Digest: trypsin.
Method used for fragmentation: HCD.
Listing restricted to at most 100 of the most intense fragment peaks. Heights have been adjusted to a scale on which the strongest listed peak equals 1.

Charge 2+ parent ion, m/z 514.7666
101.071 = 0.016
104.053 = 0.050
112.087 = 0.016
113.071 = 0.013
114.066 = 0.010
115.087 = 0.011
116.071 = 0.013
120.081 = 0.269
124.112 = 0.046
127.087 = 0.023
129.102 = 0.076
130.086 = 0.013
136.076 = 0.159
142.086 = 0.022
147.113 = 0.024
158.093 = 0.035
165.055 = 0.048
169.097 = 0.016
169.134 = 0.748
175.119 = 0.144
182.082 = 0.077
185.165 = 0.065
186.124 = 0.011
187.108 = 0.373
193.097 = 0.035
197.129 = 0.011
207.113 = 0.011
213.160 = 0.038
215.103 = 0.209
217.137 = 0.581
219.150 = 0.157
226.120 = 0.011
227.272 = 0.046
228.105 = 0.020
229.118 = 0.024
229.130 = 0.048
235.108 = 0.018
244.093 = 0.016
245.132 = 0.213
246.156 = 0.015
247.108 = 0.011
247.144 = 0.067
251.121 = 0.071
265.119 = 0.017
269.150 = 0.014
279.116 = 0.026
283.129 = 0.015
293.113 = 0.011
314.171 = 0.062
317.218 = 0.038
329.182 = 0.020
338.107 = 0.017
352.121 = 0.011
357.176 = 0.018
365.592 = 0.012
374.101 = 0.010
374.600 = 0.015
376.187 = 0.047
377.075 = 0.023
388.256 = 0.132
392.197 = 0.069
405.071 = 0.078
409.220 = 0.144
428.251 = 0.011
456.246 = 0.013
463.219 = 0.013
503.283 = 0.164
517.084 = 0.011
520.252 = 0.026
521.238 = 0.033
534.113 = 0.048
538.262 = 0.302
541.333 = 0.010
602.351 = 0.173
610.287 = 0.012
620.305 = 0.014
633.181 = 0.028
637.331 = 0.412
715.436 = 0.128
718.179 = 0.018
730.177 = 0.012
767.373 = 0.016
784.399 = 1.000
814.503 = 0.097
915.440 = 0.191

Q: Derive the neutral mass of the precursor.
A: Mass (neutral) 1027.519 Da, computed as (m/z − 1.00728) × 2.

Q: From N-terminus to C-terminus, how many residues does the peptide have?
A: Number of residues: 8.

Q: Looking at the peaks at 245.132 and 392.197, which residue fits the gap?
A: The distance between the peaks is 147.065, which fits the residue mass of phenylalanine (F), 147.068.

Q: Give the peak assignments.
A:
175.119  y1 +R
246.156  y2 +A
409.220  y3 +Y
538.262  y4 +E
637.331  y5 +V
784.399  y6 +F
915.440  y7 +M
245.132  b2 +LM
392.197  b3 +F
158.093  y1-17
229.130  y2-17
520.252  y4-18
521.238  y4-17
767.373  y6-17
217.137  a2
207.113  int(YA-28)
219.150  int(FV-28)
229.118  int(VE)
235.108  int(YA)
247.144  int(FV)
251.121  int(MF-28)
265.119  int(EY-28)
279.116  int(MF)
293.113  int(EY)
376.187  int(FVE)
463.219  int(VEYA)
104.053  imm. M
112.087  imm. R-17
120.081  imm. F
136.076  imm. Y

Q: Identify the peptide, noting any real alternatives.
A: LMFVEYAR (99%)

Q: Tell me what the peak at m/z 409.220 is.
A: The annotation at m/z 409.220 is y3, which stands for the last 3 residues (YAR), charge 1+.

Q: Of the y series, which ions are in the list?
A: y1, y2, y3, y4, y5, y6 and y7.

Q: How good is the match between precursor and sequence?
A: From the calculated m/z, 514.7653, an error of +2.5 ppm follows.